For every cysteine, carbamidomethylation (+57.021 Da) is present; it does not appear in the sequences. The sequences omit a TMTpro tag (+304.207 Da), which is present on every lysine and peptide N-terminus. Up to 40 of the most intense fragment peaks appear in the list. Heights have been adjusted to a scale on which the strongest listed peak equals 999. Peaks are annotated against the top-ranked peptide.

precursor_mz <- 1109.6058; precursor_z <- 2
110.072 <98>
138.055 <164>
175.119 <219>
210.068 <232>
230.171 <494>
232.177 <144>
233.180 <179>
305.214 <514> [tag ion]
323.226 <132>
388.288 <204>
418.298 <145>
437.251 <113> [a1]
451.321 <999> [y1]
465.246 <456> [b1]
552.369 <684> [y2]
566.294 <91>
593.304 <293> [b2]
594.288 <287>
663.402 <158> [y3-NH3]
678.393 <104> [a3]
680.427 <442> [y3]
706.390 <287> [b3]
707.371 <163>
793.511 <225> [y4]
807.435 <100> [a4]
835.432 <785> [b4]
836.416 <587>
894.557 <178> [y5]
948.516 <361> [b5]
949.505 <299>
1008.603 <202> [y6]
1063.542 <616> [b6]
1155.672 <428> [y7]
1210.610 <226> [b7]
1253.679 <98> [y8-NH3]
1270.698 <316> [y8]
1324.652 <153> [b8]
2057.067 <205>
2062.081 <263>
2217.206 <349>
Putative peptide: CQLEIN[Deamidated]FNTLQTK (99%)
PTMs: deamidation on N6 | Precursor mass error: +0.4 ppm | Explained intensity: 65% | Bond coverage: 12 of 12 | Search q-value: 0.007 | Precursor neutral mass: 2217.197 Da

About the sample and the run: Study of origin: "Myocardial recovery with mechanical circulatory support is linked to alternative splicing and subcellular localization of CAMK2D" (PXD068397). The biological source of the sample is Homo sapiens. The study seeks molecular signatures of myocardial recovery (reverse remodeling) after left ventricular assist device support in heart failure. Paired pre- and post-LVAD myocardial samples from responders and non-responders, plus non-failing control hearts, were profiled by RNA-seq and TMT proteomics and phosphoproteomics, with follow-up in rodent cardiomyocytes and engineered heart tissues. The protease used was trypsin. The instrument was Q Exactive HF-X. Note that fragments of known charge are reported as if singly charged.